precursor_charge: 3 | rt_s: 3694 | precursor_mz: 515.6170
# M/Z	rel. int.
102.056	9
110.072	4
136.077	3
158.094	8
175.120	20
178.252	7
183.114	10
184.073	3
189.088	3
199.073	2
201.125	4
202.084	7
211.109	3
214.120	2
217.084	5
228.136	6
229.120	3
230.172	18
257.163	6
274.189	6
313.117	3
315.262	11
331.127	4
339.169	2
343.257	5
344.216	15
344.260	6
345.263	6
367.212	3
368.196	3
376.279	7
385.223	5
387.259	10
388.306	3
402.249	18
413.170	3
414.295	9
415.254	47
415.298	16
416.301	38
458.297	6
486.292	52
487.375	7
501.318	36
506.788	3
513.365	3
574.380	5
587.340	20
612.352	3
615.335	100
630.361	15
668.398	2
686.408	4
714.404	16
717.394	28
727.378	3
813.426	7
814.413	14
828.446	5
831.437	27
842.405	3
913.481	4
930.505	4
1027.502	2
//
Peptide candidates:
- (tmt)-NAAEVNSEVQVR 0.99
Modified residues: a TMT 6/10/11-plex tag on the N-terminus
Formula: C61[13C]4H110N19[15N]O23
Share of listed intensity explained: 77%
Bond coverage: 11 of 11
Organism: Desulfitobacterium hafniense
Identified fragments:
Imm-E: 102.056
y_1-17: 158.094
y_1: 175.120
int(NS-18): 184.073
int(SE-28): 189.088
int(SE-18): 199.073
int(EV-28): 201.125
int(NS): 202.084
int(EV-18): 211.109
int(VN): 214.120
int(SE): 217.084
int(VQ): 228.136
int(EV): 229.120
intact tag: 230.172
y_2-17: 257.163
y_2: 274.189
int(NSE-18): 313.117
int(NSE): 331.127
b_1: 344.216
y_3-17: 385.223
a_2: 387.259
y_3: 402.249
b_2: 415.254
a_3: 458.297
b_3: 486.292
y_4: 501.318
a_4: 587.340
y_5-18: 612.352
b_4: 615.335
y_5: 630.361
a_5: 686.408
b_5: 714.404
y_6: 717.394
y_7-18: 813.426
y_7-17: 814.413
b_6: 828.446
y_7: 831.437
y_8-17: 913.481
y_8: 930.505
b_8-17: 1027.502

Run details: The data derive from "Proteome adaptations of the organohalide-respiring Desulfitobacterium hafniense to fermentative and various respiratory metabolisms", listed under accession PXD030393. The sample analysed here came from Desulfitobacterium hafniense DCB-2. Experimental condition: strain: DCB-2; material: cells; extract: OFF-Gel peptide fraction; fraction: 02. Proteolysis was carried out with trypsin. Instrument used: Orbitrap Fusion Lumos. Fragmentation used: HCD.